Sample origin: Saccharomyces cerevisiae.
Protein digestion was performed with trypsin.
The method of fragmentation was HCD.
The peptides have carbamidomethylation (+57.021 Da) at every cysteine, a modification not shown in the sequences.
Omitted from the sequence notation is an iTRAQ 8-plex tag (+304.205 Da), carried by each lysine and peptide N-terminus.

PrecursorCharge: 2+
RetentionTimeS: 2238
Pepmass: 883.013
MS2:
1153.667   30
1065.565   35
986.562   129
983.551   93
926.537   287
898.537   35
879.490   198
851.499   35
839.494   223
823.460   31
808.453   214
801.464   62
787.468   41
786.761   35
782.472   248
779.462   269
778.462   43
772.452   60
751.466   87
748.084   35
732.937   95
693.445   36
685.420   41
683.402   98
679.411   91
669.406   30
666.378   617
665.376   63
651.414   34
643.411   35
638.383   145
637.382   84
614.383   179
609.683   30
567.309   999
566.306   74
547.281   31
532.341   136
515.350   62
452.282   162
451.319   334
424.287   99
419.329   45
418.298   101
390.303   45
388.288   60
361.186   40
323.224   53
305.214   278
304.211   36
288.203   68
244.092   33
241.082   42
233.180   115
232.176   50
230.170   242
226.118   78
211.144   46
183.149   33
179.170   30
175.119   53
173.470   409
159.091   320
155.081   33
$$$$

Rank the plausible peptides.
  FDVIFGPAYK, probability 99%

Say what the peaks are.
451.32 y1
614.38 y2
685.42 y3
782.47 y4
839.49 y5
986.56 y6
452.28 b1
567.31 b2
666.38 b3
779.46 b4
926.54 b5
983.55 b6
424.29 a1
638.38 a3
751.47 a4
898.54 a5
155.08 int GP
226.12 int GPA
305.21 tag ion

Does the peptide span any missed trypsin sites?
Missed sites: 0.

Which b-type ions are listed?
b1, b2, b3, b4, b5 and b6.